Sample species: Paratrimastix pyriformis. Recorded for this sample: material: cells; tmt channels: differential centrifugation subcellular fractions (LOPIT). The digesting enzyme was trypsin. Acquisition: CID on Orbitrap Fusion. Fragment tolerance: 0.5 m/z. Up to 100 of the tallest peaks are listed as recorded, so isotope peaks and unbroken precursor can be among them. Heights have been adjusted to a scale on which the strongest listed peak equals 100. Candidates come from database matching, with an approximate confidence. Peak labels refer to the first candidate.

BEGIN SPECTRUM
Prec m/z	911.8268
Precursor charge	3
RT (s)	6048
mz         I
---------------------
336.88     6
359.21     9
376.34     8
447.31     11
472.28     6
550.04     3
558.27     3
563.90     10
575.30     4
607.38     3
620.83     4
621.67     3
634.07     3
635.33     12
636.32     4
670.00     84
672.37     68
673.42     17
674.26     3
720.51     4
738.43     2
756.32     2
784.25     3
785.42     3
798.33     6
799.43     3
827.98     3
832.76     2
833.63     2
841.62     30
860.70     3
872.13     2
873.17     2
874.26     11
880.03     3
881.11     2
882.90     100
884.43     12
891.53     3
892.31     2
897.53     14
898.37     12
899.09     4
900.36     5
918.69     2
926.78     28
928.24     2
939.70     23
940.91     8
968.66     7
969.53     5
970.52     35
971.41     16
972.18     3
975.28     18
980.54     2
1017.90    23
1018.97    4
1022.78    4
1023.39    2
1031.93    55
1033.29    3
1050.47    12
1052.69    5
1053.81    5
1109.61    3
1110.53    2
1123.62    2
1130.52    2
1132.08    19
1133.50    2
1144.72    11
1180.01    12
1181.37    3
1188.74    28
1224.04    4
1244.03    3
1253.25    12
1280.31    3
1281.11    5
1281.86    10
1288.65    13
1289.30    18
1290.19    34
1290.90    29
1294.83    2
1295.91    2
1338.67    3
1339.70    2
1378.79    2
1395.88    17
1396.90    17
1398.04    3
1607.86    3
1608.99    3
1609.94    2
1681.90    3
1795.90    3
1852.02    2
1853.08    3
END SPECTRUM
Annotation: 376.34 (y1), 447.31 (y2), 575.30 (y3), 672.37 (y4), 336.88 (y4^2), 785.42 (y5), 939.70 (y7), 1052.69 (y8), 1294.83 (y11), 1395.88 (y12), 1607.86 (y14), 882.90 (y15^2), 968.66 (y17^2), 1050.47 (y18^2), 1132.08 (y19^2), 359.21 (b1), 472.28 (b2), 635.33 (b3), 798.33 (b4), 970.52 (b6), 563.90 (b7^2), 1338.67 (b9), 670.00 (b9^2), 720.51 (b10^2), 1681.90 (b13), 841.62 (b13^2), 1852.02 (b15), 926.78 (b15^2), 975.28 (b16^2), 1031.93 (b17^2), 1378.79 (y12-NH3), 1109.61 (b7-NH3), 607.38 (a3), 1180.01 (b20^2 or y20-NH3^2), 636.32 (b3 isotope), 673.42 (y4 isotope), 799.43 (b4 isotope), 971.41 (b6 isotope), 1110.53 (b7-NH3 isotope), 1339.70 (b9 isotope), 1396.90 (y12 isotope), 1608.99 (y14 isotope), 1853.08 (b15 isotope)
Interpretation: [+229.1629]-ELYYGDRPDTAGNLGPLPQAK[+229.1629]
Confidence: 0.99
Lower-ranked matches: none
Mass error: +1.7 ppm
Explained intensity: 65%
Bonds covered: 16 of 20
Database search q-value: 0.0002
Source protein: protein-tyrosine-phosphatase (PAPYR_3246, A0ABQ8UN49)